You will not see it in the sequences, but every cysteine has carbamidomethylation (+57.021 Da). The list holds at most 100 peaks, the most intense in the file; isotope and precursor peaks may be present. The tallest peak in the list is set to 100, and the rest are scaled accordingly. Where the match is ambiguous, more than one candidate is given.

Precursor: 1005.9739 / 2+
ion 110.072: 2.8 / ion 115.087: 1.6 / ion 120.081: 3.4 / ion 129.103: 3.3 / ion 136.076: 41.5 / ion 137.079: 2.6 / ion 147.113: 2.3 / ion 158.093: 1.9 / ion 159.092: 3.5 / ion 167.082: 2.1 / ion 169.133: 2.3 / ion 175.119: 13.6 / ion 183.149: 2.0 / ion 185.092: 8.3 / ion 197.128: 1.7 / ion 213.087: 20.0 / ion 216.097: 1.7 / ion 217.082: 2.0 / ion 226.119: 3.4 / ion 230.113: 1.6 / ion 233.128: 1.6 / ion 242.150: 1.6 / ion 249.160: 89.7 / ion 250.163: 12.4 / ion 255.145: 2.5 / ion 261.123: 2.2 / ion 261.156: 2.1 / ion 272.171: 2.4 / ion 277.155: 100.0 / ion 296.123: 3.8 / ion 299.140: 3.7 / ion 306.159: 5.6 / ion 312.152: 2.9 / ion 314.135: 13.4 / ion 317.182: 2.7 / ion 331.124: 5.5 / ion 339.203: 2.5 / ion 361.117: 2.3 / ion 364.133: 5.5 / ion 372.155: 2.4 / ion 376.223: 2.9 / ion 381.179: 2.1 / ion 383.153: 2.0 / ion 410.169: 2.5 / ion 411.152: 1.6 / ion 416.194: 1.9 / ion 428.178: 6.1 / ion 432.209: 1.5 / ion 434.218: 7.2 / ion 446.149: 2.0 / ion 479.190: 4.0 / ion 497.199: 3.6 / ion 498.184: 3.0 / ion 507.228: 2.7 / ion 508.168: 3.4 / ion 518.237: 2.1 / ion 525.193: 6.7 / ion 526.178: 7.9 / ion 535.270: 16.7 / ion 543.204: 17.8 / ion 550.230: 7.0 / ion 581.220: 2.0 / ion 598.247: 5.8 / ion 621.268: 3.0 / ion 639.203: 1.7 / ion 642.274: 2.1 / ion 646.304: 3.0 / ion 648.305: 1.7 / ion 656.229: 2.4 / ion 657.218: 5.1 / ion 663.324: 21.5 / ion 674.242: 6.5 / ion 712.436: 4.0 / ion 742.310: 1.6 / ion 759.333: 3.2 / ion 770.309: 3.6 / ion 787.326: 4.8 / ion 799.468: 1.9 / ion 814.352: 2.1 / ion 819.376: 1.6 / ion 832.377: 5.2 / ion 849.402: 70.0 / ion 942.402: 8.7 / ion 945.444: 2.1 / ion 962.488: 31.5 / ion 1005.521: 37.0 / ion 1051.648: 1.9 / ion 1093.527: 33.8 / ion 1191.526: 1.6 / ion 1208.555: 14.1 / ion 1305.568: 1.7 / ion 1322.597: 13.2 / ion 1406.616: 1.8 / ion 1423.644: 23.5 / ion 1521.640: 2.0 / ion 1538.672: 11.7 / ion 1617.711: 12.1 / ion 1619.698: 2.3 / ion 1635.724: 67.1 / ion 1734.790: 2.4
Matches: {"YLVPDTNDMIWQTQMR": 0.99}
PTMs: none
Elemental formula: C88H135N23O27S2
Theoretical neutral mass: 2009.9339 Da
Precursor mass error: -0.3 ppm
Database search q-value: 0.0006
Neutral mass: 2009.933 Da
Peak identities: 136.076 imm(Y); 137.079 imm(Y) M+1; 158.093 y1-NH3; 159.092 imm(W); 169.133 internal-VP-CO; 175.119 y1; 185.092 internal-PD-CO; 197.128 internal-VP; 213.087 internal-PD; 216.097 internal-TN; 217.082 internal-DT; 230.113 internal-QT; 249.160 a2; 250.163 a2 M+1; 277.155 b2; 296.123 internal-PDT-H2O; 306.159 y2; 312.152 internal-VPD; 314.135 internal-PDT; 331.124 internal-DTN; 361.117 internal-NDM; 376.223 b3; 416.194 internal-WQT; 428.178 internal-PDTN; 434.218 y3; 446.149 internal-DTND; 518.237 y4-NH3; 535.270 y4; 543.204 internal-PDTND; 646.304 y5-NH3; 663.324 y5; 674.242 internal-PDTNDM; 832.377 y6-NH3; 849.402 y6; 962.488 y7; 1093.527 y8; 1191.526 y9-NH3; 1208.555 y9; 1305.568 y10-NH3; 1322.597 y10; 1406.616 y11-NH3; 1423.644 y11; 1521.640 y12-NH3; 1538.672 y12; 1617.711 y13-H2O; 1635.724 y13; 1734.790 y14

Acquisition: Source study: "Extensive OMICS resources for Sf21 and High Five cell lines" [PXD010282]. Species listed for the study: Spodoptera frugiperda and Trichoplusia ni. The protease here was trypsin. Fragment peaks have been charge-reduced to 1+ wherever their charge could be determined.